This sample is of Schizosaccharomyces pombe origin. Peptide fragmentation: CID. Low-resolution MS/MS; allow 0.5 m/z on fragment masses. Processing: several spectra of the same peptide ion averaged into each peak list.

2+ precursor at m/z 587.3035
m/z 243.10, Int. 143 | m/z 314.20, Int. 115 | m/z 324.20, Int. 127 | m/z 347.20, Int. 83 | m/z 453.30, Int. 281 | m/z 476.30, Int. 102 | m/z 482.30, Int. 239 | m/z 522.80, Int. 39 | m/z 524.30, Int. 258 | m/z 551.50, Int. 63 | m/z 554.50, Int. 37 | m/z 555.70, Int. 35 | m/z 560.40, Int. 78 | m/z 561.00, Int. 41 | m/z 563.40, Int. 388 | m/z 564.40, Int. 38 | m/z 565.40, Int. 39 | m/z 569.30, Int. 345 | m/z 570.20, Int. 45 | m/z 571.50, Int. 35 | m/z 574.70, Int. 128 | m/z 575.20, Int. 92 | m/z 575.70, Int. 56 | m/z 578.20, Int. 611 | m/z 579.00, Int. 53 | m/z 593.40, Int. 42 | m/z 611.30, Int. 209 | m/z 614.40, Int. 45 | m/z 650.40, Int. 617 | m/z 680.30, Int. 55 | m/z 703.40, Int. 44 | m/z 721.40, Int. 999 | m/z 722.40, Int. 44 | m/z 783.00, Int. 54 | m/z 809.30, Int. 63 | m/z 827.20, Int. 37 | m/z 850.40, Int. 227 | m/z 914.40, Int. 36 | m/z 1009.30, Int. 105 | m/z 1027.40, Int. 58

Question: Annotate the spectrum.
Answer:
243.10 → y2-NH3
324.20 → b3
347.20 → y3
453.30 → b4
476.30 → y4
482.30 → y9++
522.80 → y10-H2O++
524.30 → b5
563.40 → y5
564.40 → y5 iso1
578.20 → precursor-H2O++
593.40 → b6-H2O
611.30 → b6
650.40 → y6
680.30 → b7-H2O
703.40 → y7-H2O
721.40 → y7
722.40 → y7 iso1
809.30 → b8-H2O
850.40 → y8
914.40 → b9
1027.40 → b10

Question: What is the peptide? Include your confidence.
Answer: Q[Gln->pyro-Glu]VLEASSESLK, probability 99%

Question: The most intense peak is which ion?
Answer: The peak at m/z 721.40 belongs to y7, i.e. the last 7 residues (ASSESLK), charge 1+.